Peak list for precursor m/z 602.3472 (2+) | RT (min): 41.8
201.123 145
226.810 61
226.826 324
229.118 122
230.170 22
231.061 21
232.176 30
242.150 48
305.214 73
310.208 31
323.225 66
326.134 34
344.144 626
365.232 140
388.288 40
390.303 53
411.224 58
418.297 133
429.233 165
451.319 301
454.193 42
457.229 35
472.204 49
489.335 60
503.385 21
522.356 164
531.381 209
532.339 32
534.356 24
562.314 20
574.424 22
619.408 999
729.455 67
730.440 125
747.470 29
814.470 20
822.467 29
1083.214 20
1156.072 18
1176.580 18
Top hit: LDDIQPAK[+304.2071] (99%)
Molecular formula: C47[13C]7H91N11[15N]2O17; Precursor mass error: -2.7 ppm; Explained intensity: 67%; Precursor neutral mass: 1202.680 Da; Stretches of unproven order: L1-D2
Peak assignments:
201.123 145 a2
226.810 61 none
226.826 324 none
229.118 122 b2
230.170 22 none
231.061 21 internal DD
232.176 30 none
242.150 48 internal IQ
305.214 73 whole tag
310.208 31 none
323.225 66 none
326.134 34 b3-H2O
344.144 626 b3
365.232 140 none
388.288 40 none
390.303 53 none
411.224 58 none
418.297 133 none
429.233 165 a4
451.319 301 y1
454.193 42 none
457.229 35 b4
472.204 49 internal DDIQ
489.335 60 none
503.385 21 none
522.356 164 y2
531.381 209 none
532.339 32 none
534.356 24 none
562.314 20 none
574.424 22 none
619.408 999 y3
729.455 67 y4-H2O
730.440 125 y4-NH3
747.470 29 y4
814.470 20 none
822.467 29 none
1083.214 20 none
1156.072 18 none
1176.580 18 none

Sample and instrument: The proteins had been digested by trypsin. The spectra were recorded on Orbitrap Fusion Lumos.